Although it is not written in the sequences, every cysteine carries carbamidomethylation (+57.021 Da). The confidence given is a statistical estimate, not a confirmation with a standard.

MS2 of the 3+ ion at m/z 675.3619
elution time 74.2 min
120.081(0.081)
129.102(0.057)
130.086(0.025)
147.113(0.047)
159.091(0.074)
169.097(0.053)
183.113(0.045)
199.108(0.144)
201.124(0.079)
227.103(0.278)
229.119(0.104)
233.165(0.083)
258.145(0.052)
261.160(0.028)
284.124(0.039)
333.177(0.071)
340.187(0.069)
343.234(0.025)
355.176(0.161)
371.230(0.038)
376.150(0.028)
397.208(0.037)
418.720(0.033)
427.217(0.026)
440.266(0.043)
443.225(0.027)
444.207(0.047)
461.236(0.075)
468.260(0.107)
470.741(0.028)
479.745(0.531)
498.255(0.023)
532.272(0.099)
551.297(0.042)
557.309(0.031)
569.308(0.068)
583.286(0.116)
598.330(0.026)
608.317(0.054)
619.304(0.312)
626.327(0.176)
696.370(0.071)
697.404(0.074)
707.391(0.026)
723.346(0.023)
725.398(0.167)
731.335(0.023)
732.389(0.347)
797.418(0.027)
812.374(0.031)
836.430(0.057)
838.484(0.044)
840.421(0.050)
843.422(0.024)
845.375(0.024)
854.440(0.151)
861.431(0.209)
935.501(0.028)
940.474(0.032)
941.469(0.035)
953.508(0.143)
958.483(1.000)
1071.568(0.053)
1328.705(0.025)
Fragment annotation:
- 129.102: y1-H2O
- 130.086: y1-NH3
- 147.113: y1
- 159.091: imm W
- 169.097: internal PA
- 199.108: internal PE-CO
- 201.124: a2
- 227.103: internal PE
- 229.119: b2
- 258.145: y2-H2O
- 284.124: internal DPA
- 333.177: y3
- 340.187: internal IPE
- 355.176: internal PAW
- 371.230: internal LTGV
- 397.208: b4
- 427.217: internal PEIS
- 443.225: y4-H2O
- 444.207: y4-NH3
- 461.236: y4
- 468.260: internal PAWL
- 470.741: y9-H2O++
- 479.745: y9++
- 498.255: internal PEISA
- 532.272: y5
- 569.308: internal PAWLT
- 583.286: b5
- 619.304: y6
- 626.327: internal PAWLTG
- 696.370: b6
- 732.389: y7
- 797.418: b7
- 836.430: b8-H2O
- 843.422: y8-H2O
- 854.440: b8
- 861.431: y8
- 935.501: b9-H2O
- 940.474: y9-H2O
- 953.508: b9
- 958.483: y9
- 1071.568: y10
- 1328.705: y13
Top hit: LDPAWLTGVIPEISAQGEK - very high
PTMs: none | Formula: C92H146N22O29 | Monoisotopic mass: 2023.0626 Da | Error: +0.6 ppm | Protein: Arginine--tRNA ligase (argS, A0A857DLB7) | Residues: 98-116 | Measured neutral mass: 2023.064 Da

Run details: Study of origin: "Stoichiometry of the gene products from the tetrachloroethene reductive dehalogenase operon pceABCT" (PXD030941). Sample origin: Dehalobacter restrictus. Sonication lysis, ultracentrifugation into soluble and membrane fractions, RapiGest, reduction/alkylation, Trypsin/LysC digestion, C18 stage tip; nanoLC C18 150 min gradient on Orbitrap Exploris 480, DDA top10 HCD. For digestion, trypsin was used. Run on Orbitrap Exploris 480, fragmented with HCD.